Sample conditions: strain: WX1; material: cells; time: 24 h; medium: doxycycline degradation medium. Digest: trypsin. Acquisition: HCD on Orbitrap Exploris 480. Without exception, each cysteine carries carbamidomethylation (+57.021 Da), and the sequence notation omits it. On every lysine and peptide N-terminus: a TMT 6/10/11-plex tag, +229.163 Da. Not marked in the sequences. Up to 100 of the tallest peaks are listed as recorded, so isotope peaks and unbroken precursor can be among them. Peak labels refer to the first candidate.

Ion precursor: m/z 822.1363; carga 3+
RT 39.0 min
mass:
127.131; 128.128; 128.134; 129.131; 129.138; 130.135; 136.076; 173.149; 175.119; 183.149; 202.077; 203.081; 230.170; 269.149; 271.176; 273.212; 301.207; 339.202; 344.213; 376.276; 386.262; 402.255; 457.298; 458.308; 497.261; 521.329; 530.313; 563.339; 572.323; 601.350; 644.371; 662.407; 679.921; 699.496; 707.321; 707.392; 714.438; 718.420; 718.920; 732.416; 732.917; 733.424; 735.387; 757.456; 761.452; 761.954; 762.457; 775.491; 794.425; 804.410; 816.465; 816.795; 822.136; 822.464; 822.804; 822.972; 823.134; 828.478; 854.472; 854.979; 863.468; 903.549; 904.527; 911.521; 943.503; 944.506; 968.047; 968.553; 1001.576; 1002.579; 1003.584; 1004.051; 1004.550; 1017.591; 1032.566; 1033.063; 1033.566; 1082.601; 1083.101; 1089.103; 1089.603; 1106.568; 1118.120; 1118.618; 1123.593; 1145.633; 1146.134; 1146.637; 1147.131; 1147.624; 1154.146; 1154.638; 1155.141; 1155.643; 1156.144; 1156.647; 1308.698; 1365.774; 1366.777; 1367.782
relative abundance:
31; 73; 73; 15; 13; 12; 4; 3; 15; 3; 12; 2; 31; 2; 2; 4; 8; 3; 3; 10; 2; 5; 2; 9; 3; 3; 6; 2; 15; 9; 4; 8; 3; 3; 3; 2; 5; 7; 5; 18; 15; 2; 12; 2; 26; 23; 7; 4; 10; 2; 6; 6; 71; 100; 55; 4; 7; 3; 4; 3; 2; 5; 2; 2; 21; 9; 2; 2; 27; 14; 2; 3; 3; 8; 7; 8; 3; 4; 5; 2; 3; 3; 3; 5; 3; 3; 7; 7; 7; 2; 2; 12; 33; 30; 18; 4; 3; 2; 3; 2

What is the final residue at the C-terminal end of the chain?
Arginine, symbol R.

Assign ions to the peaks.
parent+++ isotope 822.464 | tag reporter 128.128 | tag reporter 128.134 | parent+++ 822.136 | parent+++ 2nd isotope 822.804 | intact tag 230.170 | tag reporter 127.131 | y9 1001.576 | y11++ 761.452 | y11++ isotope 761.954 | b7 943.503 | b9++ 732.416 | b9++ isotope 732.917 | y1 175.119 | tag reporter 129.131 | y9 isotope 1002.579 | tag reporter 129.138 | tag reporter 130.135 | b4 601.350 | y4 458.308 | b7 isotope 944.506 | b15++ isotope 1033.063 | b1 301.207 | y11++ 2nd isotope 762.457 | b15++ 1032.566 | parent+++ 3rd isotope 823.134 | b3 530.313 | parent-NH3+++ isotope 816.795 | parent-NH3+++ 816.465 | b5 714.438 | y17++ isotope 1083.101 | b2 402.255 | imm. Y 136.076 | b11++ 854.472 | a1 273.212 | y6 644.371 | y17++ 1082.601 | b14++ isotope 1004.550 | b8 1106.568 | b14++ 1004.051 | b16++ isotope 1089.603 | b6 828.478 | b15++ 2nd isotope 1033.566 | y10++ 679.921 | b11++ isotope 854.979 | int. YK 521.329 | y15++ isotope 968.553 | y2-NH3 271.176 | y7 757.456 | y9 2nd isotope 1003.584 | b9++ 2nd isotope 733.424 | y15++ 968.047 | b16++ 1089.103 | y8 904.527

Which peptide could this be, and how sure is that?
ATQALNDYKPFLGEGILR
Estimated confidence: 0.99